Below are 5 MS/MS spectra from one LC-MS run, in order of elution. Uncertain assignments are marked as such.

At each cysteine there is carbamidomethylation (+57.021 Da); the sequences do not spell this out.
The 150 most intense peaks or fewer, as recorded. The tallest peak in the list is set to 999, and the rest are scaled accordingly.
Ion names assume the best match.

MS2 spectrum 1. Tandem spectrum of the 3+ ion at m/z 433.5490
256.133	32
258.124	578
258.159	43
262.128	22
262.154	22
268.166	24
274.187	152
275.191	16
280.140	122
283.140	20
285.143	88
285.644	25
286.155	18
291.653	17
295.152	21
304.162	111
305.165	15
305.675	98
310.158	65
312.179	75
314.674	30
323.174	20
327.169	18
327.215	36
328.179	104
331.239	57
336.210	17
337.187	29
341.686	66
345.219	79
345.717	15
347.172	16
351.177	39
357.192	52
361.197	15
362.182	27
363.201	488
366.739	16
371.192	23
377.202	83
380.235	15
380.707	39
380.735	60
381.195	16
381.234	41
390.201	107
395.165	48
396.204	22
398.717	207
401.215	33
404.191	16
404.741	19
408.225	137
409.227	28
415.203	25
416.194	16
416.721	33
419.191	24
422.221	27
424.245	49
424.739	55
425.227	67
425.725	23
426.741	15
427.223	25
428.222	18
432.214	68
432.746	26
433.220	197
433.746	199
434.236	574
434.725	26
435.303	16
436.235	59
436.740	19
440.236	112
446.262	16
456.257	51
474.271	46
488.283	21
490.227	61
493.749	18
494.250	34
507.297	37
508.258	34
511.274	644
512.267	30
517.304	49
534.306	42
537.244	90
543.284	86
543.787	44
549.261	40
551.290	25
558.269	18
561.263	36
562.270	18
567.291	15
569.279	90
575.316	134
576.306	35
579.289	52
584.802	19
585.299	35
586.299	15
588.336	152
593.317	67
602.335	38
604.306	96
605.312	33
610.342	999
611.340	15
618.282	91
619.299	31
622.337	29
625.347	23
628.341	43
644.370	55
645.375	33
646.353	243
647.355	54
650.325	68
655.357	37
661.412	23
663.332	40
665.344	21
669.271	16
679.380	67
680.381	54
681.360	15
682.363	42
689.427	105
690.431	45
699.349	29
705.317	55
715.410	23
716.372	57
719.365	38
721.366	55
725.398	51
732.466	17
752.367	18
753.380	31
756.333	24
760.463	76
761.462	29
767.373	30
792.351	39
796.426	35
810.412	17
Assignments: y_2 (304.162) | y_3 (419.191) | y_4 (490.227) | y_5 (561.263) | y_6 (618.282) | y_7 (705.317) | y_8 (792.351) | b_4 (337.187) | b_5 (408.225) | b_6 (507.297) | b_8 (681.360) | y_2-H2O (286.155) | y_2 M+1 (305.165) | b_5 M+1 (409.227) | y_5 M+1 (562.270)
Peptide: PAAPAVSSGAADER
Assignment confidence: very likely
Close rivals: none
Modified residues: none | Mass error: -0.8 ppm | Residues whose order the peaks leave open: P1-P4, E13-R14

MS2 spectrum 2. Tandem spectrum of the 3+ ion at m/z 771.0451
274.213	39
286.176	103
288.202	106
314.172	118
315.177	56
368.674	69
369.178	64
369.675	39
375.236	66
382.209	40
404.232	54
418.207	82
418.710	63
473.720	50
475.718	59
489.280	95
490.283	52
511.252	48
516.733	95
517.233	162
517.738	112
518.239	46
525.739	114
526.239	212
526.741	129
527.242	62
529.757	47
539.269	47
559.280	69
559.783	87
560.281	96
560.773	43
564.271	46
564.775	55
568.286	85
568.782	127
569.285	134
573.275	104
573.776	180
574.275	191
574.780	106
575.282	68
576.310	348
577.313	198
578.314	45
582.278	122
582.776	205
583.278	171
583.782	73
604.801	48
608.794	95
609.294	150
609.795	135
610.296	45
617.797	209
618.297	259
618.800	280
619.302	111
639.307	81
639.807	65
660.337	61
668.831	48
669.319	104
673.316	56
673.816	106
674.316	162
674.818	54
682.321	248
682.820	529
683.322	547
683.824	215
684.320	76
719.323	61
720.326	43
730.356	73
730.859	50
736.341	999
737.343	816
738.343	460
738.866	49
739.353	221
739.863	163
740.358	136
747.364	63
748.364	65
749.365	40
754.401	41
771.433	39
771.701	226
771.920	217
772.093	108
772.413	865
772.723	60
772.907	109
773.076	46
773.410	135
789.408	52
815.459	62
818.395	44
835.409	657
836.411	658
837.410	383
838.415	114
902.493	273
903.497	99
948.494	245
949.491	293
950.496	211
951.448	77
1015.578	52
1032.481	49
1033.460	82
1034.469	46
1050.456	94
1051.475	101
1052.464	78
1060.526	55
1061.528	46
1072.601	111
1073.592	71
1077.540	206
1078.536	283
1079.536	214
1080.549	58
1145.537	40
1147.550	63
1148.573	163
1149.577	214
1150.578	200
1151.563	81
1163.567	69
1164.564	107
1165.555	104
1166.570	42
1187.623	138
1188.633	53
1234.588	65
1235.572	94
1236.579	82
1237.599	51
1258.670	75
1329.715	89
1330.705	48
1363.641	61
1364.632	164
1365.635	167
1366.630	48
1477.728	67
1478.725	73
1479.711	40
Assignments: y_2 (288.202) | y_3 (375.236) | y_4 (489.280) | y_5 (576.310) | y_6 (736.341) | y_6++ (368.674) | y_7 (835.409) | y_7++ (418.207) | y_8 (948.494) | y_9 (1077.540) | y_9++ (539.269) | y_10 (1148.573) | y_13 (1477.728) | b_5 (747.364) | b_8 (1050.456) | b_8++ (525.739) | b_9 (1163.567) | b_9++ (582.278) | b_10 (1234.588) | b_10++ (617.797) | b_11 (1363.641) | b_11++ (682.321) | b_12++ (738.866) | y_5-NH3 (559.280) | y_6-NH3 (719.323) | y_7-NH3 (818.395) | y_9-NH3 (1060.526) | y_15-NH3++ (951.448) | b_8-NH3 (1033.460) | b_8-H2O++ (516.733) | b_8-NH3++ (517.233) | b_9-H2O (1145.537) | b_9-H2O++ (573.275) | b_9-NH3++ (573.776) | b_10-H2O++ (608.794) | b_10-NH3++ (609.294) | b_11-H2O++ (673.316) | b_11-NH3++ (673.816) | b_12-NH3++ (730.356) | internal-TLA (286.176) | internal-LAE (314.172) | internal-LAE M+1 (315.177) | y_6++ M+1 (369.178) | y_7++ M+1 (418.710) | y_4 M+1 (490.283) | b_8-NH3++ M+1 (517.738) | b_8-NH3++ M+2 (518.239) | b_9-NH3++ M+1 (574.275) | b_9-NH3++ M+2 (574.780) | b_9-NH3++ M+3 (575.282) | y_5 M+1 (577.313) | y_5 M+2 (578.314) | b_10-NH3++ M+1 (609.795) | b_10-NH3++ M+2 (610.296) | b_10++ M+1 (618.297) | b_10++ M+2 (618.800) | b_10++ M+3 (619.302) | b_11-NH3++ M+1 (674.316) | b_11-NH3++ M+2 (674.818) | y_6-NH3 M+1 (720.326) | b_12-NH3++ M+1 (730.859) | y_6 M+1 (737.343) | y_6 M+2 (738.343) | y_6 M+3 (739.353) | y_7 M+1 (836.411) | y_7 M+2 (837.410) | y_7 M+3 (838.415) | y_8 M+1 (949.491) | y_8 M+2 (950.496) | b_8-NH3 M+1 (1034.469) | y_9-NH3 M+1 (1061.528) | y_10 M+1 (1149.577) | y_10 M+2 (1150.578) | y_13 M+1 (1478.725)
Peptide: SPAHK[Biotin]SDTLAELVCSNSLR
Assignment confidence: likely
Close rivals: none

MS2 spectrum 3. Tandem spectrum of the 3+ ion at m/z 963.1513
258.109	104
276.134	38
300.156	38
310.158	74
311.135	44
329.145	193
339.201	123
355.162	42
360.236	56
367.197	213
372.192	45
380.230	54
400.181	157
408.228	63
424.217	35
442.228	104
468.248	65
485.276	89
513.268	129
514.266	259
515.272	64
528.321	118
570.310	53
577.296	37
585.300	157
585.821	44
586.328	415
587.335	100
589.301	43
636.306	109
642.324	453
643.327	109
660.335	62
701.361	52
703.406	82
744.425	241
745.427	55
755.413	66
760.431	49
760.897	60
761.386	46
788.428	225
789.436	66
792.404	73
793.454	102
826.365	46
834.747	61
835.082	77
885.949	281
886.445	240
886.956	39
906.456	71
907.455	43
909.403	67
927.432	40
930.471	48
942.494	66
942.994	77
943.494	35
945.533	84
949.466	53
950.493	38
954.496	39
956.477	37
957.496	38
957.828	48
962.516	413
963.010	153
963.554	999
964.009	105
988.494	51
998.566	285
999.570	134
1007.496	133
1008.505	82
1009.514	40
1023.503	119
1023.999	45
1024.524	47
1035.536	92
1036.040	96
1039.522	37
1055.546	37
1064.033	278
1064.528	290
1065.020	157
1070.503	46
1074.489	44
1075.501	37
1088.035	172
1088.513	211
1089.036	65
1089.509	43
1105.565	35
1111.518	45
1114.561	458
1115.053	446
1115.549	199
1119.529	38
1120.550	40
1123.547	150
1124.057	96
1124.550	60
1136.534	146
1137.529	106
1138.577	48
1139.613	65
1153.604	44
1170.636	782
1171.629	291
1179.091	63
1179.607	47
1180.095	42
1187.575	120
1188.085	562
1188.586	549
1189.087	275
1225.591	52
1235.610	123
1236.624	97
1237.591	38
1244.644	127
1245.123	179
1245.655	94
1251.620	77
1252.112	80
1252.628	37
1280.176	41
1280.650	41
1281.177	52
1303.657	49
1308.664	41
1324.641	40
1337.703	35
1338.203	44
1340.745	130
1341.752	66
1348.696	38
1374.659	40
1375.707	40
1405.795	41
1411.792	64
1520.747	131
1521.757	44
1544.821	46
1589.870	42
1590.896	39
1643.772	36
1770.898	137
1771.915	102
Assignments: y_3 (360.236) | y_5 (586.328) | y_6 (701.361) | y_8 (949.466) | y_9 (1303.657) | y_10 (1374.659) | y_12 (1544.821) | y_14 (1770.898) | y_14++ (885.949) | y_15++ (942.494) | y_17++ (1035.536) | y_18++ (1064.033) | y_19++ (1114.561) | y_20++ (1188.085) | y_21++ (1244.644) | y_22++ (1280.176) | b_4 (329.145) | b_5 (400.181) | b_6 (513.268) | b_7 (660.335) | b_8 (761.386) | y_19-H2O++ (1105.565) | y_20-H2O++ (1179.091) | y_21-H2O++ (1235.610) | b_4-H2O (311.135) | b_7-H2O (642.324) | a_5 (372.192) | a_6 (485.276) | internal-AAD (258.109) | internal-DAL (300.156) | internal-PEGLA (468.248) | y_5 M+1 (587.335) | b_7-H2O M+1 (643.327) | y_14++ M+1 (886.445) | y_15++ M+1 (942.994) | y_15++ M+2 (943.494) | y_17++ M+1 (1036.040) | y_18++ M+1 (1064.528) | y_19++ M+1 (1115.053) | y_19++ M+2 (1115.549) | y_20++ M+1 (1188.586) | y_20++ M+2 (1189.087) | y_14 M+1 (1771.915)
Peptide: AAADALFTGGELPEGLAK[Biotin]TFDPEGKR
Assignment confidence: likely
Close rivals: none

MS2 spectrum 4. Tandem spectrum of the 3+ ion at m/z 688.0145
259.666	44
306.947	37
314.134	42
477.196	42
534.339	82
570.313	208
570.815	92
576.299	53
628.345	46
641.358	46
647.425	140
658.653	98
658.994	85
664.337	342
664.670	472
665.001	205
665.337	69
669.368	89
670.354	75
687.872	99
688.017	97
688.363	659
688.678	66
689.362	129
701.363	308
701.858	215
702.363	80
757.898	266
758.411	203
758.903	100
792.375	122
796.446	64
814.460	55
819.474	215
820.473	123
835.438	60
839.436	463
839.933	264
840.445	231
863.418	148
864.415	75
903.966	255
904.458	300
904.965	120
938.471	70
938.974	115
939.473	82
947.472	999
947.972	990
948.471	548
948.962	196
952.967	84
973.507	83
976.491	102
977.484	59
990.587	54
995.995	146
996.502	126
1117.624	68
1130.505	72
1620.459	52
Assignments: y_4 (534.339) | y_5 (647.425) | y_7 (819.474) | y_10 (1117.624) | y_12++ (701.363) | y_13++ (757.898) | y_14++ (839.436) | y_15++ (903.966) | y_16++ (947.472) | y_17++ (995.995) | y_17+++ (664.337) | y_16-H2O++ (938.471) | precursor+++ (688.017) | internal-PSE (314.134) | internal-PSEY (477.196) | y_17+++ M+1 (664.670) | y_17+++ M+2 (665.001) | y_17+++ M+3 (665.337) | y_12++ M+1 (701.858) | y_12++ M+2 (702.363) | y_7 M+1 (820.473) | y_14++ M+1 (839.933) | y_16-H2O++ M+1 (938.974) | y_16-H2O++ M+2 (939.473) | y_16++ M+1 (947.972) | y_16++ M+2 (948.471) | y_17++ M+1 (996.502)
Peptide: APSEYIFDQGLGDLFVIR with a sodium ion in place of a proton (+21.982 Da) (unlocalised)
Assignment confidence: very likely
Close rivals: none

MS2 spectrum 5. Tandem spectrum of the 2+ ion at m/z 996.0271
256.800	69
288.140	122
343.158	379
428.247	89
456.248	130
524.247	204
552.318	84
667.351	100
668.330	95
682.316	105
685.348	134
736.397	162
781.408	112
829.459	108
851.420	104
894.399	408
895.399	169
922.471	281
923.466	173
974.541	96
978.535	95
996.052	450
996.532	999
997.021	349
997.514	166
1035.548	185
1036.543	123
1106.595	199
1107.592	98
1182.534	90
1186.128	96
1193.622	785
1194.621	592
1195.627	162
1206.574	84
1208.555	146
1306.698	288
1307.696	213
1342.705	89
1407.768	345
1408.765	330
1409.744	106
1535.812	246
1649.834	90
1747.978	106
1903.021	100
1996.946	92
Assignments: y_4 (524.247) | y_6 (736.397) | y_7 (851.420) | y_8 (922.471) | y_9 (1035.548) | y_10 (1106.595) | y_11 (1193.622) | y_12 (1306.698) | y_13 (1407.768) | y_14 (1535.812) | b_3 (343.158) | b_4 (456.248) | b_6 (685.348) | b_6-H2O (667.351) | b_6-NH3 (668.330) | b_7-NH3 (781.408) | y_8 M+1 (923.466) | y_9 M+1 (1036.543) | y_10 M+1 (1107.592) | y_11 M+1 (1194.621) | y_11 M+2 (1195.627) | y_12 M+1 (1307.696) | y_13 M+1 (1408.765)
Peptide: VENLQTISAIADLVYDAR
Assignment confidence: near certain
Close rivals: none
Modified residues: none | Mass error: +1.3 ppm | Residues whose order the peaks leave open: V1-N3, L13-V14, Y15-R18

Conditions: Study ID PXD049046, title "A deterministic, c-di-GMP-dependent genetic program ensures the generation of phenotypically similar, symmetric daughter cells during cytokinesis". Sampled organism(s): Myxococcus xanthus. Conditions of this sample: material: cells; treatment: biotin 100 µM and cephalexin 35 µg/ml; time: 4 h; medium: 1% CTT liquid medium; extract: streptavidin enrichment of biotinylated proteins, on-bead tryptic digest. Peptides were generated by digestion with trypsin. The spectra come from Orbitrap Exploris 480, and fragmentation was by HCD.